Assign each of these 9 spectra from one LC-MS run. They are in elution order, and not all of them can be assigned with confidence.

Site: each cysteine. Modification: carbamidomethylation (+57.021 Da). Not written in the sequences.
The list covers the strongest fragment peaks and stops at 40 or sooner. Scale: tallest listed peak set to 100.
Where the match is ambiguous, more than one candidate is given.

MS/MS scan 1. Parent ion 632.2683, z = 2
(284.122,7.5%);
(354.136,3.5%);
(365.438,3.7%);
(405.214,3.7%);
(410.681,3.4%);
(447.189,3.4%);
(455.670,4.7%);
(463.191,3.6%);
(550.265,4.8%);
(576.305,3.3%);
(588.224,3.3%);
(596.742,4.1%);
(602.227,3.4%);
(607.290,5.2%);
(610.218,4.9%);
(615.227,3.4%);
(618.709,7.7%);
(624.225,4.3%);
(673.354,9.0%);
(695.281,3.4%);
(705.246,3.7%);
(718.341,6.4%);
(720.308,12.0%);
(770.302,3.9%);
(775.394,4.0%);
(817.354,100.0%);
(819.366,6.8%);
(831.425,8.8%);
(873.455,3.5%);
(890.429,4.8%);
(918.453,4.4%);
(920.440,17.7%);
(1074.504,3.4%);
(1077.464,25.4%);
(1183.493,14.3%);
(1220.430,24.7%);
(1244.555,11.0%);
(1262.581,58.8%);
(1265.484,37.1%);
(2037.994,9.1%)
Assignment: ADPYPQEQCR
Est. probability: 90%
Formula: C52H78N16O19S
Precursor mass error: -10.2 ppm
Matched peaks:
- 720.31: y5
- 817.35: y6
- 1077.46: y8
- 596.74: y9^2
- 284.12: b3
- 447.19: b4

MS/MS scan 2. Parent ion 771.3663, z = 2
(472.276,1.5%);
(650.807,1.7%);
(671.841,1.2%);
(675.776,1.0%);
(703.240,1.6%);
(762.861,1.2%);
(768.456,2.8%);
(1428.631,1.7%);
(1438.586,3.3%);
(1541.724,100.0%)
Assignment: IEDDDDAPAKPVEK
Est. probability: 90%
Formula: C65H104N16O27
Precursor mass error: -4.9 ppm
Matched peaks:
- 472.28: y4
- 768.46: y7
- 1428.63: y13
- 703.24: b6
- 762.86: prec-NH3^2
- 1541.72: prec

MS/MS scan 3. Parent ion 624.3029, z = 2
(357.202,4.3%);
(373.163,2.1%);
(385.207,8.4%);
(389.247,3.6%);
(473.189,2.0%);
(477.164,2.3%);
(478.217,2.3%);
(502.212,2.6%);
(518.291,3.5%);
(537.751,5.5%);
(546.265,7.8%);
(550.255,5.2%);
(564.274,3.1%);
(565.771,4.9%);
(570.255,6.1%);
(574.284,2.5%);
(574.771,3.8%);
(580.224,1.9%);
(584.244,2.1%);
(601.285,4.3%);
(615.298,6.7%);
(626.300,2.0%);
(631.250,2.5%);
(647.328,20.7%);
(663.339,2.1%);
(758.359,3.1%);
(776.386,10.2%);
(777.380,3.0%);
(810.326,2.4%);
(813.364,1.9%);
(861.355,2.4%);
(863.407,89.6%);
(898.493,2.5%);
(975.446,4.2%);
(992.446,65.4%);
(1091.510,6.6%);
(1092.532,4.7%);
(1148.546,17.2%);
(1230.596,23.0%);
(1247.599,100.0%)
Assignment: VGVESEEELTR
Est. probability: 99%
Formula: C51H86N14O22
Precursor mass error: -10.3 ppm
Matched peaks:
- 389.25: y3
- 518.29: y4
- 647.33: y5
- 776.39: y6
- 863.41: y7
- 992.45: y8
- 1091.51: y9
- 546.27: y9^2
- 1148.55: y10
- 574.77: y10^2
- 385.21: b4
- 601.29: b6
- 758.36: y6-H2O
- 975.45: y8-NH3
- 537.75: y9-NH3^2
- 565.77: y10-H2O^2
- 615.30: prec-H2O^2
- 1247.60: prec

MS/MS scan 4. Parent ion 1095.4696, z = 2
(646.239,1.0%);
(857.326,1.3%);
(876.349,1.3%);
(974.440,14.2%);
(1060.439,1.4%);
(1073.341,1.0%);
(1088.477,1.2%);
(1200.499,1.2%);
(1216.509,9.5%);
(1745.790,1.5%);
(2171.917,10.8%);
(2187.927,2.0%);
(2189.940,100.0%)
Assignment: DNNTSNTQGQGVPLSDEEER
Est. probability: 60%
Matched peaks:
- 974.44: y8
- 1745.79: y16
- 646.24: b6
- 1060.44: b10
- 1216.51: b12
- 857.33: b8-H2O
- 2189.94: prec

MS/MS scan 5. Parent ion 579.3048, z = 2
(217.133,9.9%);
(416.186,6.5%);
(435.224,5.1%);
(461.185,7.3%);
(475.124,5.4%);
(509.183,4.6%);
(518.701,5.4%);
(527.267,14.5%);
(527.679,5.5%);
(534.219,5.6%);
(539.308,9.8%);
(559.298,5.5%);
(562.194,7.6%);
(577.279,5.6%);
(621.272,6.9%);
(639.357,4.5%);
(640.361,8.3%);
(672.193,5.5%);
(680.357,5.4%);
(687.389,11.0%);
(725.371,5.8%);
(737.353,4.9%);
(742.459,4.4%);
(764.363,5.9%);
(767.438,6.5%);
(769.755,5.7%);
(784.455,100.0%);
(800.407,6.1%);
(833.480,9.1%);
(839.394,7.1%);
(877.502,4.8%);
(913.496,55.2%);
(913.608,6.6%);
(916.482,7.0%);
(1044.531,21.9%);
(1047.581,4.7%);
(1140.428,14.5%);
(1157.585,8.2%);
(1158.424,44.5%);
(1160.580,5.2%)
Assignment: IMEPVEQLAK
Est. probability: 90%
Formula: C51H88N12O16S
Precursor mass error: -18.3 ppm
Matched peaks:
- 784.46: y7
- 913.50: y8
- 1044.53: y9
- 767.44: y7-NH3
- 217.13: a2

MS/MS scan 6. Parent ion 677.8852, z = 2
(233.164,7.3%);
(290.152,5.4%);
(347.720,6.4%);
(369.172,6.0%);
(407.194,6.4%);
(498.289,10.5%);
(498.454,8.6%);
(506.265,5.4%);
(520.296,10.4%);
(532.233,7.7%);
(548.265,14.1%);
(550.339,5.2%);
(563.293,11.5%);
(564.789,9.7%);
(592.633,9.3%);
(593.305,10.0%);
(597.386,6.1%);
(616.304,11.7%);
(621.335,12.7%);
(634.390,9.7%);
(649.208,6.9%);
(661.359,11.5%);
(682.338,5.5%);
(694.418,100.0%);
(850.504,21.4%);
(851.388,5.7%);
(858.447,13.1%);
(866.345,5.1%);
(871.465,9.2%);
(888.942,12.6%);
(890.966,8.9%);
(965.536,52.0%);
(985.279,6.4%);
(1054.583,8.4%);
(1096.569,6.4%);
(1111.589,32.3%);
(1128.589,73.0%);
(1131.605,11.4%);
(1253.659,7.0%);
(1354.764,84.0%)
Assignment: LIYDGVPVTLHK
Est. probability: 90%
Formula: C64H103N15O17
Precursor mass error: -7.2 ppm
Matched peaks:
- 694.42: y6
- 347.72: y6^2
- 850.50: y8
- 965.54: y9
- 1128.59: y10
- 621.34: y11^2
- 661.36: b6
- 1111.59: y10-NH3
- 1354.76: prec
- 369.17: internal DGVP

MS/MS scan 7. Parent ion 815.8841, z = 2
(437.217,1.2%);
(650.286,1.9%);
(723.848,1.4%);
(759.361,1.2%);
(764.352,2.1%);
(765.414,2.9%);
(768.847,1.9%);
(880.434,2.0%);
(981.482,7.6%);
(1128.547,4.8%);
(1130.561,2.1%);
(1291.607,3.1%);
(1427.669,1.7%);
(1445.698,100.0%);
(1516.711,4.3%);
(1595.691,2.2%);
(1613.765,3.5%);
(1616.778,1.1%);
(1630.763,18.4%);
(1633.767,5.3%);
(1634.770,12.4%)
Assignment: NAPGYFTDYSSPAIK
Est. probability: 99%
Formula: C75H107N17O24
Precursor mass error: -8.5 ppm
Matched peaks:
- 765.41: y7
- 880.43: y8
- 981.48: y9
- 1128.55: y10
- 1291.61: y11
- 1445.70: y13
- 1516.71: y14
- 650.29: b6
- 1427.67: y13-H2O
- 1630.76: prec

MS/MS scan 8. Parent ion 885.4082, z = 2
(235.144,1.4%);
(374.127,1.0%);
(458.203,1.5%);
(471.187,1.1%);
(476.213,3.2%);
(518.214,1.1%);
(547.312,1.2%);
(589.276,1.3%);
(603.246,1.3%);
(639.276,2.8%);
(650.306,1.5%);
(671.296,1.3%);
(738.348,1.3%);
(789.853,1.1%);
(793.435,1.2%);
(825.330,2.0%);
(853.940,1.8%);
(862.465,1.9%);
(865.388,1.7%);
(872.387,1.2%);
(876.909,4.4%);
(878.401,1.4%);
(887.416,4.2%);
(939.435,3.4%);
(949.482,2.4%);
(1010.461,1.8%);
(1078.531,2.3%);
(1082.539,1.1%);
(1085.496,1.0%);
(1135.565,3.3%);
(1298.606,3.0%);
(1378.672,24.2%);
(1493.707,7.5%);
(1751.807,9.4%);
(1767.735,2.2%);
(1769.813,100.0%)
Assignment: EFDPVTAAGETFDKDK
Est. probability: 90%
Formula: C78H116N18O29
Precursor mass error: -7.7 ppm
Matched peaks:
- 939.44: y8
- 1010.46: y9
- 1378.67: y13
- 1493.71: y14
- 865.39: y7-NH3
- 738.35: y14-H2O^2
- 471.19: b4-H2O
- 671.30: b6-H2O
- 876.91: prec-NH3^2
- 1769.81: prec

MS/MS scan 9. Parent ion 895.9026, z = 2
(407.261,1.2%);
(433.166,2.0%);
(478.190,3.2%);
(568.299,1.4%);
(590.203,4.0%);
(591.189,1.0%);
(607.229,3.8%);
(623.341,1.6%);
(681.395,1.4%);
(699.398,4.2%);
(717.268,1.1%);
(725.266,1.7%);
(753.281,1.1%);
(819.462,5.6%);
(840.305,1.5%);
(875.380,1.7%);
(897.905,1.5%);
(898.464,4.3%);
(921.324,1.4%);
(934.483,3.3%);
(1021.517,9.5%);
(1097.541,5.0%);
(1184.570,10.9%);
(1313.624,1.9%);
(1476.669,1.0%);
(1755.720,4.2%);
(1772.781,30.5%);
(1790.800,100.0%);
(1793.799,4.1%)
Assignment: QEGYEYSDPVTDFIK
Est. probability: 99%
Formula: C81H115N17O29
Precursor mass error: -7.8 ppm
Matched peaks:
- 407.26: y3
- 623.34: y5
- 819.46: y7
- 934.48: y8
- 1021.52: y9
- 1184.57: y10
- 1313.62: y11
- 1476.67: y12
- 478.19: b4
- 607.23: b5
- 590.20: b5-NH3
- 753.28: b6-NH3
- 840.31: b7-NH3
- 1790.80: prec

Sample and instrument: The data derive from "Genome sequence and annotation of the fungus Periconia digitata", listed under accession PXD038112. This one is from Periconia digitata. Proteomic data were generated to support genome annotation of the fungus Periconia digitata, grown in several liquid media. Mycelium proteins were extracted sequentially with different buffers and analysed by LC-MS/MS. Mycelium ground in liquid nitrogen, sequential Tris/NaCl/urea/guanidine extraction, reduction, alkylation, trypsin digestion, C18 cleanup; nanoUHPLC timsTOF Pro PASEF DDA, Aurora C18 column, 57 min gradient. Conditions of this sample: strain: Y3 (CNCM I-4278); material: mycelium. enzyme=trypsin. Measured on timsTOF Pro.